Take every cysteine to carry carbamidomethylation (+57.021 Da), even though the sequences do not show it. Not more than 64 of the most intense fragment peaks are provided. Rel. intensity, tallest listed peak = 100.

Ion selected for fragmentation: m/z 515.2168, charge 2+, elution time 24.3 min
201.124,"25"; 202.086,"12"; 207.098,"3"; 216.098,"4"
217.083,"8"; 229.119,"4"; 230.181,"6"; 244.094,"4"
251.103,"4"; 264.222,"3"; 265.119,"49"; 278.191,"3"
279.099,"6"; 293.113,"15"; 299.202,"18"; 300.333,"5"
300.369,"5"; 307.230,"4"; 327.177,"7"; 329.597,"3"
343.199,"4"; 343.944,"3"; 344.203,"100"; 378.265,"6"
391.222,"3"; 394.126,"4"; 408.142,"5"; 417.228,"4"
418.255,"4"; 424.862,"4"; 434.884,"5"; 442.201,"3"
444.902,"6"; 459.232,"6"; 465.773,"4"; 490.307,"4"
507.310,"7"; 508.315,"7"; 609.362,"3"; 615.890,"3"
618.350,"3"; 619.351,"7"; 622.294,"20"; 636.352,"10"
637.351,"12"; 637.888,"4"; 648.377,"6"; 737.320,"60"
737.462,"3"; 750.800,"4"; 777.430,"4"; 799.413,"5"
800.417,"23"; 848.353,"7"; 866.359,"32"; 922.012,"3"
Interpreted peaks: y2 344.203 | y3 459.232 | y4 622.294 | y5 737.320 | y6 866.359 | b2 293.113 | b3 408.142 | y2-NH3 327.177 | y3-NH3 442.201 | y6-H2O 848.353 | a2 265.119 | int. DY-CO 251.103 | int. DY 279.099 | int. DYD 394.126
Best match: YEDYDYR[Label:13C(6)]
Chance of being right: 99%
Precursor mass error: +0.8 ppm | Matched intensity: 55% | Bond coverage: 5 of 6 | Protein's organism: Homo sapiens | Order not shown by the fragments: Y6-R7

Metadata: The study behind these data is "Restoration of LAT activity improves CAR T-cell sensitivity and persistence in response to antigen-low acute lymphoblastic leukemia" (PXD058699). Source organism: Homo sapiens. The sample: strain: Jurkat (CD22BBz CAR clone) co-incubated with NALM6; material: cells; time: 15 min co-incubation; extract: phosphopeptides (TiO2 and Fe-NTA enrichment); fraction: high pH fraction 6. The peptides result from digestion with trypsin. Fragmentation: HCD; instrument: Q Exactive HF-X.